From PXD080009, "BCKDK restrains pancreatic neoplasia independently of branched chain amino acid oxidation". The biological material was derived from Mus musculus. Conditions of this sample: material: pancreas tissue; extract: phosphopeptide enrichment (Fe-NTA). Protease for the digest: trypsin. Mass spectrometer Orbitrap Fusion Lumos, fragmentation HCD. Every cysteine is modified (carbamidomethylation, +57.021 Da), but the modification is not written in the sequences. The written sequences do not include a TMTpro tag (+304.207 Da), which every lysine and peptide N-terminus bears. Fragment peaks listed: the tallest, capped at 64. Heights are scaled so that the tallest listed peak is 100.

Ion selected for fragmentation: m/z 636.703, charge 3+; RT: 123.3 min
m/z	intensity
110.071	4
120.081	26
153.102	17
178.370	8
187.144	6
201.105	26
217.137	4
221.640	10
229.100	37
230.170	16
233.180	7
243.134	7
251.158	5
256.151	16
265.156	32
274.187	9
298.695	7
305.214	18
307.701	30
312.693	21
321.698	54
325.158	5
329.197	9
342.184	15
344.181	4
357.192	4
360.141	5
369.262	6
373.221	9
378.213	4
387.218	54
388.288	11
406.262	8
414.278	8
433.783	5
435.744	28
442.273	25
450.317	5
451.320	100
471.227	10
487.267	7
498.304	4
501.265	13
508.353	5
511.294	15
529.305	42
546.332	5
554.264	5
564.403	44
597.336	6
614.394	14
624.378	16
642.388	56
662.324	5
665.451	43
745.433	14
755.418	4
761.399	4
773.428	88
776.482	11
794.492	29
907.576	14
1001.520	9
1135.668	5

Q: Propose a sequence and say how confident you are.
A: HSLMPMLETLK, probability 99%

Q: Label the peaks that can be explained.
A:
imm H	110.071
internal MP-CO	201.105
b(1) 2+	221.640
internal MP	229.100
internal LE	243.134
b(2)-H2O 2+	256.151
b(2) 2+	265.156
tag ion	305.214
b(3)-H2O 2+	312.693
b(3) 2+	321.698
internal LMP	342.184
internal LET	344.181
internal MPM	360.141
b(4)-H2O 2+	378.213
b(4) 2+	387.218
a(1)	414.278
b(5) 2+	435.744
b(1)	442.273
y(1)	451.320
internal PMLE	471.227
b(6) 2+	501.265
b(2)-H2O	511.294
b(2)	529.305
y(2)	564.403
a(3)	614.394
b(3)-H2O	624.378
b(3)	642.388
y(3)	665.451
a(4)	745.433
b(4)-H2O	755.418
b(4)	773.428
y(4)-H2O	776.482
y(4)	794.492
y(5)	907.576
b(6)	1001.520
y(7)	1135.668

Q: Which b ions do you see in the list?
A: b1, b2, b3, b4, b5 and b6.